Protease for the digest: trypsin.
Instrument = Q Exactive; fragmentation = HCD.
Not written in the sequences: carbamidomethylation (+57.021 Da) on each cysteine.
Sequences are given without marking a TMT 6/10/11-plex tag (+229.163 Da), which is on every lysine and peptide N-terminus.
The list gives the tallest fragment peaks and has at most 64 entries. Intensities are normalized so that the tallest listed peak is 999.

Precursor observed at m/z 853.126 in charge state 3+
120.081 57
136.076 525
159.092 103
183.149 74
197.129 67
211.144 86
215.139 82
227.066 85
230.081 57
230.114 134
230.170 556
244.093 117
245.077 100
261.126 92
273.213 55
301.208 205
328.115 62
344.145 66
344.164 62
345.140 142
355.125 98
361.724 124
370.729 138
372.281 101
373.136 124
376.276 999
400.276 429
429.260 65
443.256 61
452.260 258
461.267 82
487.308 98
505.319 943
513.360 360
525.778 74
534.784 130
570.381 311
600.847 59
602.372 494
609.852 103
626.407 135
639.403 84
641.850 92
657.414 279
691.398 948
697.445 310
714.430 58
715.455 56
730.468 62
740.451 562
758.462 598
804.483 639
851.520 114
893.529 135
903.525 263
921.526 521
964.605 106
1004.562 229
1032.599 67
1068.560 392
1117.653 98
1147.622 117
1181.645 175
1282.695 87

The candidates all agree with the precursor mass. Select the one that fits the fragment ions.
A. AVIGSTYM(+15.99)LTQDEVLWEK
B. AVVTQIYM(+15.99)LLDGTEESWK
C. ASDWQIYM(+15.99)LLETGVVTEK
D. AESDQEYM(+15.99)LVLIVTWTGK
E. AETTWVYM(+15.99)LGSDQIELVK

Final answer: A, AVIGSTYM(+15.99)LTQDEVLWEK. Matched b and y fragment ions: 16 for A, 3 for B, 3 for C, 2 for D and 2 for E.

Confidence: 0.99
Assignments:
376.276 y1
505.319 y2
691.398 y3
804.483 y4
1032.599 y6
1147.622 y7
301.208 b1
400.276 b2
513.360 b3
570.381 b4
657.414 b5
758.462 b6
921.526 b7
1068.560 b8
1181.645 b9
1282.695 b10
487.308 y2-H2O
639.403 b5-H2O
740.451 b6-H2O
1004.562 b8-CH4SO
1117.653 b9-CH4SO
273.213 a1
372.281 a2
730.468 a6
893.529 a7
197.129 int(LT-H2O)
215.139 int(LT)
227.066 int(DE-H2O)
230.114 int(TQ)
244.093 int(QD)
245.077 int(DE)
261.126 int(M(+15.99)L)
344.145 int(DEV)
345.140 int(TQD)
355.125 int(QDE-H2O)
373.136 int(QDE)
136.076 imm Y
159.092 imm W
230.170 tag ion